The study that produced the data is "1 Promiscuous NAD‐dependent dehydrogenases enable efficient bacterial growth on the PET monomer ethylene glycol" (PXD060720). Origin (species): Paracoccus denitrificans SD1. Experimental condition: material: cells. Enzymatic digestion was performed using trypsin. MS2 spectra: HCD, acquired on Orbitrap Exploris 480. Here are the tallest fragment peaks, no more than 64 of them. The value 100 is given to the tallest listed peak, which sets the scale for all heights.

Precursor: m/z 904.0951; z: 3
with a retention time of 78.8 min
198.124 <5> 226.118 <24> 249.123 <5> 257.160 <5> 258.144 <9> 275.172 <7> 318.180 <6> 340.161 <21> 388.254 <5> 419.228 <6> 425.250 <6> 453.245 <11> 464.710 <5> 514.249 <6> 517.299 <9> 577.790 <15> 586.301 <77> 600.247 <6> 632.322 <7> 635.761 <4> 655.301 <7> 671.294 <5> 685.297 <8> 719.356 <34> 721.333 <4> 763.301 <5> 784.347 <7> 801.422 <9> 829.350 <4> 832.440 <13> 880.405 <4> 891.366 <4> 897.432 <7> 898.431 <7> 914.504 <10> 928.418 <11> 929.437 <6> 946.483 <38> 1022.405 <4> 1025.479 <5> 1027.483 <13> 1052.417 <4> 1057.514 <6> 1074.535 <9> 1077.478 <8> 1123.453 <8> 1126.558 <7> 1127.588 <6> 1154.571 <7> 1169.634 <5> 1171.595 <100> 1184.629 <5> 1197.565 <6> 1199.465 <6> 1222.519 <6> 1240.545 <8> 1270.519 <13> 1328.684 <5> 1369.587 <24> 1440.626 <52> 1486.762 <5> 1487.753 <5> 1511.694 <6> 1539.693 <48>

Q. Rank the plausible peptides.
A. AVFTMQFDHYEAVPQNISDEIQK
Assignment confidence: 99%
Close rivals: none

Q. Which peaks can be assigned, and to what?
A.
- 275.172: y2
- 388.254: y3
- 517.299: y4
- 632.322: y5
- 719.356: y6
- 832.440: y7
- 946.483: y8
- 1074.535: y9
- 1171.595: y10
- 586.301: y10++
- 318.180: b3
- 419.228: b4
- 1077.478: b9
- 1240.545: b10
- 1369.587: b11
- 685.297: b11++
- 1440.626: b12
- 1539.693: b13
- 257.160: y2-H2O
- 258.144: y2-NH3
- 1057.514: y9-NH3
- 1154.571: y10-NH3
- 577.790: y10-NH3++
- 1511.694: a13
- 198.124: int. PQ-CO
- 226.118: int. PQ
- 249.123: int. FT
- 340.161: int. PQN
- 453.245: int. PQNI
- 655.301: int. PQNISD